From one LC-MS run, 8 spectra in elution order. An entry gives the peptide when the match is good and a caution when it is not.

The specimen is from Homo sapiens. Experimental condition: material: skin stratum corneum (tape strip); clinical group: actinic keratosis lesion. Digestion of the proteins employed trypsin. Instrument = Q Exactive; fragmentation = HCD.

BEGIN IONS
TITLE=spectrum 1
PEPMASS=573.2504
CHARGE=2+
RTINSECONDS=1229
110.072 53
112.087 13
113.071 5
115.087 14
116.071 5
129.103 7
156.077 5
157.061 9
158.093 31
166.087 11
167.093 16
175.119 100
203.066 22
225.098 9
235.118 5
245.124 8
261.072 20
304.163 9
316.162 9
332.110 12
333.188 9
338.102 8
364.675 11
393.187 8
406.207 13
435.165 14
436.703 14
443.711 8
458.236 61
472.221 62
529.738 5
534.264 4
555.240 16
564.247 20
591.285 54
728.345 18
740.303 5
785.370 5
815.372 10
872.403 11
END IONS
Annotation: 175.119 = y1; 406.207 = y4; 534.264 = y5; 591.285 = y6; 785.370 = y7; 393.187 = y7++; 872.403 = y8; 436.703 = y8++; 472.221 = y9++; 529.738 = y10++; 203.066 = b2; 740.303 = b7; 158.093 = y1-NH3; 245.124 = y2-NH3; 564.247 = p-H2O++; 110.072 = immonium H; 112.087 = immonium R-NH3
Best match: SDASH(cam)GQSGSR
Match confidence: leaning

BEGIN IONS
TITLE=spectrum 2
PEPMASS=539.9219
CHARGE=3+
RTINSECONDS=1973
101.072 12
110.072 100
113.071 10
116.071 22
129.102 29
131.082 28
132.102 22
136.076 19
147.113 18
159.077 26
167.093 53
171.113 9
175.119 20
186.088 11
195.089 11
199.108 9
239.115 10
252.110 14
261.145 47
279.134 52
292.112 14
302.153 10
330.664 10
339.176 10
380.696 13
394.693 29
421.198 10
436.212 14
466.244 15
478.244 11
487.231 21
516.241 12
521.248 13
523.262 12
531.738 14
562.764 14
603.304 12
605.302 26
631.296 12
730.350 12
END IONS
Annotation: 175.119 = y1; 605.302 = y6; 562.764 = y11++; 631.296 = y12++; 730.350 = y14++; 487.231 = y14+++; 516.241 = y15+++; 159.077 = b2; 131.082 = a2; 101.072 = immonium Q; 110.072 = immonium H
Best match: ASPTHSGHTHSQAGSR
Match confidence: fairly confident
Chemical formula: C64H100N26O24
Monoisotopic mass: 1616.7404 Da
Bonds covered: 6 of 15
Protein match: Filaggrin-2 (FLG2, Q5D862)

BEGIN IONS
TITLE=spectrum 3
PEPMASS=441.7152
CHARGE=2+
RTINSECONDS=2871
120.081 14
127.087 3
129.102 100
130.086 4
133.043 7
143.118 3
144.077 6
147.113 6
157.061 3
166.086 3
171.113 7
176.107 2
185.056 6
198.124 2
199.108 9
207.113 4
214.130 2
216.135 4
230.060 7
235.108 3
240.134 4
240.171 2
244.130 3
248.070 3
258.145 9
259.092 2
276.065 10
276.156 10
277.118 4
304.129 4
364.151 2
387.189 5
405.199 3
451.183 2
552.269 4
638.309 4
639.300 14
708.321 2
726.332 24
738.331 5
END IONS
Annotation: 147.113 = y1; 276.156 = y2; 405.199 = y3; 552.269 = y4; 639.300 = y5; 726.332 = y6; 244.130 = b2; 130.086 = y1-NH3; 258.145 = y2-H2O; 387.189 = y3-H2O; 708.321 = y6-H2O; 129.102 = a1; 216.135 = a2; 207.113 = int(SF-CO); 235.108 = int(SF); 259.092 = int(EE); 277.118 = int(FE); 364.151 = int(SFE); 451.183 = int(SSFE); 120.081 = immonium F
Best match: (cam)-VSSFEEK
Match confidence: fairly confident
Chemical formula: C38H59N9O15
Monoisotopic mass: 881.4131 Da
Bonds covered: 6 of 6
Protein match: Malate dehydrogenase, mitochondrial (MDH2, P40926)

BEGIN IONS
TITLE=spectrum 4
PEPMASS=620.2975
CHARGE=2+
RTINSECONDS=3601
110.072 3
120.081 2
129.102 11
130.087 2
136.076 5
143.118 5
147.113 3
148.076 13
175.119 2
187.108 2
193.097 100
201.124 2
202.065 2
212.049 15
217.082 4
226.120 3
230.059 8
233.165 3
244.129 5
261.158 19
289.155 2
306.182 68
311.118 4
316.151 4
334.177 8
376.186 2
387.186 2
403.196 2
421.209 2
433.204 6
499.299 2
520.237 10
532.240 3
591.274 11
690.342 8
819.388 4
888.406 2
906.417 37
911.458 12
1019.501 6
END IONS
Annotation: 147.113 = y1; 261.158 = y2; 376.186 = y3; 433.204 = y4; 520.237 = y5; 591.274 = y6; 690.342 = y7; 819.388 = y8; 906.417 = y9; 1019.501 = y10; 334.177 = b2; 421.209 = b3; 129.102 = y1-H2O; 130.087 = y1-NH3; 244.129 = y2-NH3; 888.406 = y9-H2O; 403.196 = b3-H2O; 532.240 = b4-H2O; 193.097 = a1; 306.182 = a2; 201.124 = int(LS); 217.082 = int(SE); 316.151 = int(SEV); 387.186 = int(SEVA); 136.076 = immonium Y
Best match: (cam)-YLSEVASGDNK
Match confidence: fairly confident
Chemical formula: C52H82N14O21
Monoisotopic mass: 1238.5779 Da
Bonds covered: 10 of 10
Protein match: 14-3-3 protein beta/alpha (YWHAB, P31946)

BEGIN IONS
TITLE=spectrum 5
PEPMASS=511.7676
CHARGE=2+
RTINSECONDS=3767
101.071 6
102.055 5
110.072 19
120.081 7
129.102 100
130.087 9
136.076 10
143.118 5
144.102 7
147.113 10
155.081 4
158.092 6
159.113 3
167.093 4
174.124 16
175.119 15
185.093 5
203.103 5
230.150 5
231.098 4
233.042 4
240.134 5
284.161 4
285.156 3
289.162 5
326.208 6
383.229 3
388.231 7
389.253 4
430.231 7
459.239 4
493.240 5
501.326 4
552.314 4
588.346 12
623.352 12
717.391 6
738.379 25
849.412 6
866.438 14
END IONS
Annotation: 175.119 = y1; 389.253 = y3; 552.314 = y4; 623.352 = y5; 738.379 = y6; 866.438 = y7; 285.156 = b2; 158.092 = y1-NH3; 849.412 = y7-NH3; 129.102 = a1; 101.071 = immonium Q; 136.076 = immonium Y
Best match: (cam)-VQDAYTLR
Match confidence: fairly confident
Chemical formula: C44H71N13O15
Monoisotopic mass: 1021.5193 Da
Bonds covered: 6 of 7
Protein match: Histidine ammonia-lyase (HAL, P42357)

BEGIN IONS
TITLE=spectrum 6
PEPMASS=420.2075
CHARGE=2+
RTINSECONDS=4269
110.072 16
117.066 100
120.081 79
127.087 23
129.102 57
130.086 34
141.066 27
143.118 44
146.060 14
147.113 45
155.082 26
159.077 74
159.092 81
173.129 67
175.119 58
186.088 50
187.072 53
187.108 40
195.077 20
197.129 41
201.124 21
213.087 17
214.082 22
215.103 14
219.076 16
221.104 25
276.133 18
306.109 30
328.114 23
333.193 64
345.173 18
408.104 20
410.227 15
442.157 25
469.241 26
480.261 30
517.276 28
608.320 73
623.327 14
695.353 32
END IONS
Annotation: 147.113 = y1; 333.193 = y2; 480.261 = y3; 608.320 = y5; 695.353 = y6; 129.102 = y1-H2O; 130.086 = y1-NH3; 214.082 = b2-H2O; 117.066 = a1; 276.133 = int(GAF); 120.081 = immonium F; 159.092 = immonium W
Best match: (cam)-SSGAFWK
Match confidence: fairly confident
Chemical formula: C39H54N10O11
Monoisotopic mass: 838.3974 Da
Bonds covered: 5 of 6
Protein match: Zinc-alpha-2-glycoprotein (AZGP1, P25311)

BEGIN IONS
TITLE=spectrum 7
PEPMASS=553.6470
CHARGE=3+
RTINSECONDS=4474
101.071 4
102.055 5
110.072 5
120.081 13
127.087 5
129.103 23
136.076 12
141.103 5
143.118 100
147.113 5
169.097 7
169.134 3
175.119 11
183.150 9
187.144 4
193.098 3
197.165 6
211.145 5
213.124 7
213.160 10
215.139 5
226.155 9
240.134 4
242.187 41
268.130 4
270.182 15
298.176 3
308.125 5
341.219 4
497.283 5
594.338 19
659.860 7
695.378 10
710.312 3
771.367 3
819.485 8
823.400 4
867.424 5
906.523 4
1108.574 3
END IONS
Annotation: 175.119 = y1; 497.283 = y4; 594.338 = y5; 819.485 = y7; 906.523 = y8; 1108.574 = y10; 659.860 = y12++; 695.378 = y13++; 270.182 = b2; 341.219 = b3; 143.118 = a1; 242.187 = a2; 141.103 = int(AP-CO); 169.097 = int(AP); 183.150 = int(PI-CO); 211.145 = int(PI); 226.155 = int(PK); 298.176 = int(PIS); 101.071 = immonium Q
Best match: (cam)-IVAPISDSPKPPPQR
Match confidence: leaning

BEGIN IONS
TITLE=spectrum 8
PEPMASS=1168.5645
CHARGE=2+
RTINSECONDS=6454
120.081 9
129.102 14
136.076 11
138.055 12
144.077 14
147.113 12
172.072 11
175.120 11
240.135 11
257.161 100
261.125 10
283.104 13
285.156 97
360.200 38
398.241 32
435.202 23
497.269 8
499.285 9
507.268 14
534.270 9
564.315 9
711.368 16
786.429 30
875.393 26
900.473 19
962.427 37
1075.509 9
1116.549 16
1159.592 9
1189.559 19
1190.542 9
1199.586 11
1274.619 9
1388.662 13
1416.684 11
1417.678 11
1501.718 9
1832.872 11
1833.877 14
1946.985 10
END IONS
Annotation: 147.113 = y1; 435.202 = y3; 534.270 = y4; 875.393 = y7; 962.427 = y8; 1075.509 = y9; 1189.559 = y10; 1416.684 = y12; 261.125 = b2; 129.102 = y1-H2O; 257.161 = y2-H2O; 497.269 = int(PASLQ); 136.076 = immonium Y; 1417.678 = y12 13C
Best match: YPASLQC(cam)VNINISPDEVC(cam)QK picked at isotope +1
Match confidence: fairly confident
Chemical formula: C99H159N27O34S2
Monoisotopic mass: 2334.0984 Da
Bonds covered: 9 of 19
Protein match: Kallikrein-14 (KLK14, Q9P0G3)